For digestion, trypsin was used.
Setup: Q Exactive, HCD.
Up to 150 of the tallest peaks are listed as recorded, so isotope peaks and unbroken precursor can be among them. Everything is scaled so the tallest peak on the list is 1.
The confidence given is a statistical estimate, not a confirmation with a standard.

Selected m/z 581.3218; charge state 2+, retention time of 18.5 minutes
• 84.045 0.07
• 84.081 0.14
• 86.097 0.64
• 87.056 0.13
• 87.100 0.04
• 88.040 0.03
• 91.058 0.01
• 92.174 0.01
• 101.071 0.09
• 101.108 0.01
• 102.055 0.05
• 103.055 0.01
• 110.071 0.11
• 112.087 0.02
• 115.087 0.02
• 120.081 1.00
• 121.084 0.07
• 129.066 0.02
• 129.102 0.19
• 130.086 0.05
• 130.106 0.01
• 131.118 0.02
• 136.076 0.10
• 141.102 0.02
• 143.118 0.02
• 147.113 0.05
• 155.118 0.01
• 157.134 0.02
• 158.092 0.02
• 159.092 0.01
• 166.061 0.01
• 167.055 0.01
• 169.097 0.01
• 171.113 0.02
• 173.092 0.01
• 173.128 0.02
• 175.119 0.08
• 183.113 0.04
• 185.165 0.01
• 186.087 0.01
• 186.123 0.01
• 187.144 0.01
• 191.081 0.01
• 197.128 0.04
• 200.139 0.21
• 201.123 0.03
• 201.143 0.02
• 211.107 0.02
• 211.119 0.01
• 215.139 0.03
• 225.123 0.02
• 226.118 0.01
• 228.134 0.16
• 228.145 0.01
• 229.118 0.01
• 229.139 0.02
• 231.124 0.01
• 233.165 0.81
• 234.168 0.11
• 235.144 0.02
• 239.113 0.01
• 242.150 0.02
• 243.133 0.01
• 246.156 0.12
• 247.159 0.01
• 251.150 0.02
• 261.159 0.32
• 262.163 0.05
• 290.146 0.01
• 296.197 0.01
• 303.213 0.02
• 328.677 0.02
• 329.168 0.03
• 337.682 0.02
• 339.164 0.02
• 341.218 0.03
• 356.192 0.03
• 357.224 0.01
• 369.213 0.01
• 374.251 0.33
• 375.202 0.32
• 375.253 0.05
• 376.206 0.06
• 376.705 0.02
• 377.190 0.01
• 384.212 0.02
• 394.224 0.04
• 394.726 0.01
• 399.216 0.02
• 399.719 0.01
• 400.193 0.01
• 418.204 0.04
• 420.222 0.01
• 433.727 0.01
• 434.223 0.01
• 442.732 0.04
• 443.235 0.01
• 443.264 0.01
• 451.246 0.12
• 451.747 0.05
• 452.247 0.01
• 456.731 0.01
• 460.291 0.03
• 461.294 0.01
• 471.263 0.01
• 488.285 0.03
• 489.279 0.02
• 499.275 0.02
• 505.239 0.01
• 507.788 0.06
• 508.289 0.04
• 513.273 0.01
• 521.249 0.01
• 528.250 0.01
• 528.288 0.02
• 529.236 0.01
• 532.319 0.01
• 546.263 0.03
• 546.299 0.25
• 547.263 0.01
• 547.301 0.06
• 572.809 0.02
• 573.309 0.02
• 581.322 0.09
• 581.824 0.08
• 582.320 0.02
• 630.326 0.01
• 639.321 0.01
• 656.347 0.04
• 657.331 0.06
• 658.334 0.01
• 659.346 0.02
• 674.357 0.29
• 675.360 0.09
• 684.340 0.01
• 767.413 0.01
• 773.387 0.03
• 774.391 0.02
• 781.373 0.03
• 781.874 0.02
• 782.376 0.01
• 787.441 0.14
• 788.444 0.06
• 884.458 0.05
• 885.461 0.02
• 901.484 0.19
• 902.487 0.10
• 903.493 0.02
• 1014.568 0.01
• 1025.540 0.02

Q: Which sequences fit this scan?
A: FLNLQGDARK
Estimated probability: 99%
Also possible: nothing close

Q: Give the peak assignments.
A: immonium Q-NH3 84.045, immonium K-NH3 84.081, immonium L/I 86.097, immonium N 87.056, immonium L/I M+1 87.100, immonium D 88.040, immonium Q 101.071, immonium K 101.108, immonium R-NH3 112.087, immonium F 120.081, immonium F M+1 121.084, y1-H2O 129.102, y1-NH3 130.086, y1-H2O M+1 130.106, y1 147.113, internal QG-CO 158.092, internal QG 186.087, internal LN-CO 200.139, internal LN-CO M+1 201.143, internal LN 228.134, internal AR 228.145, internal LN M+1 229.139, a2 233.165, a2 M+1 234.168, internal LQ 242.150, b2 261.159, b2 M+1 262.163, y2 303.213, y6-H2O++ 328.677, y6-NH3++ 329.168, y6++ 337.682, internal LNL 341.218, internal NLQ 356.192, y3-NH3 357.224, y3 374.251, b3 375.202, y3 M+1 375.253, b3 M+1 376.206, y7++ 394.224, y7++ M+1 394.726, internal GDAR 400.193, y8-NH3++ 442.732, y8-NH3++ M+1 443.235, y8++ 451.246, y8++ M+1 451.747, y8++ M+2 452.247, a4 460.291, a4 M+1 461.294, b4-NH3 471.263, b4 488.285, y4 489.279, y9-NH3++ 499.275, y9++ 507.788, y9++ M+1 508.289, y5-H2O 528.288, y5 546.299, y5 M+1 547.301, precursor-NH3++ 572.809, precursor-NH3++ M+1 573.309, precursor++ 581.322, precursor++ M+1 581.824, precursor++ M+2 582.320, y6-NH3 657.331, y6-NH3 M+1 658.334, y6 674.357, y6 M+1 675.360, y7 787.441, y7 M+1 788.444, y8-NH3 884.458, y8-NH3 M+1 885.461, y8 901.484, y8 M+1 902.487, y8 M+2 903.493, y9 1014.568

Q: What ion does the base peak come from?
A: The m/z 120.081 peak is immonium F, meaning the immonium ion of phenylalanine.